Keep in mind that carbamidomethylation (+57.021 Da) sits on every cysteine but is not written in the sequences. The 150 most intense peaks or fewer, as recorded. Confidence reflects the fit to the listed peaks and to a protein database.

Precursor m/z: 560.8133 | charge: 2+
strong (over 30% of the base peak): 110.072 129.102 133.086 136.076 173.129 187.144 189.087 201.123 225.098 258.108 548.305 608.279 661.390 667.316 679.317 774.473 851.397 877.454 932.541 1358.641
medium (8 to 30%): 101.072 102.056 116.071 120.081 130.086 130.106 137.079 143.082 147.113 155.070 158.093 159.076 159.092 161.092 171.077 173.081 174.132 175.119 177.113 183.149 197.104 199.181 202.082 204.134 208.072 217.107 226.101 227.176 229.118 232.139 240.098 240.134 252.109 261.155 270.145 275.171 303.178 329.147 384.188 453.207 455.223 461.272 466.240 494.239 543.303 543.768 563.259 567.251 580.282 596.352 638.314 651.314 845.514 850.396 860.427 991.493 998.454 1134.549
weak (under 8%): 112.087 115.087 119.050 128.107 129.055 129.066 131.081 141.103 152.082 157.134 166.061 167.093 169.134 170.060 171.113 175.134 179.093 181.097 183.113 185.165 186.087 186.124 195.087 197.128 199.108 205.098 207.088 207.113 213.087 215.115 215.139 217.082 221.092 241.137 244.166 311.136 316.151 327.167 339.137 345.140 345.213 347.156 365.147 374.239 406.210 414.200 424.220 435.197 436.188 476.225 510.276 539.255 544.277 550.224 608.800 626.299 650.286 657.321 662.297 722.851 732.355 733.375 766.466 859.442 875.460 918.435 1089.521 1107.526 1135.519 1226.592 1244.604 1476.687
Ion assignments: y1 +K (147.113), y2 +G (204.134), y3 +G (261.155), y4 +L (374.239), y5 +S (461.272), y6 +S (548.305), y7 +L (661.390), y8 +L (774.473), y9 +A (845.514), y10 +S (932.541), b2 +ST (189.087), b4 +SA (347.156), y1-H2O (129.102), y1-NH3 (130.086), y2-H2O (186.124), b2-H2O (171.077), b3-H2O (258.108), b4-H2O (329.147), a2 (161.092), y1-H2O 13C (130.106)
Proposed peptides:
  STSALLSSLGGK (prob. 99%)
Modified residues: none | Chemical formula: C47H85N13O18 | Monoisotopic mass: 1119.6136 Da | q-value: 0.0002 | Protein: Uncharacterized protein (Tb11.01.6790, Q381S1) | Organism: Trypanosoma brucei | Observed mass: 1119.612 Da | Order taken from the database: S1-T2

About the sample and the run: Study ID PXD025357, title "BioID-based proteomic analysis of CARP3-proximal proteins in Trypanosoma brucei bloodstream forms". The sample derives from Trypanosoma brucei. The study asks which proteins lie close to the flagellar tip protein CARP3, which is needed for social motility and tsetse fly salivary gland colonization in Trypanosoma brucei. The sample: material: cells; time: bloodstream form. Protease used: trypsin. Instrument of acquisition: Q Exactive. Where isotope peaks gave a fragment's charge, it was converted to its singly charged m/z.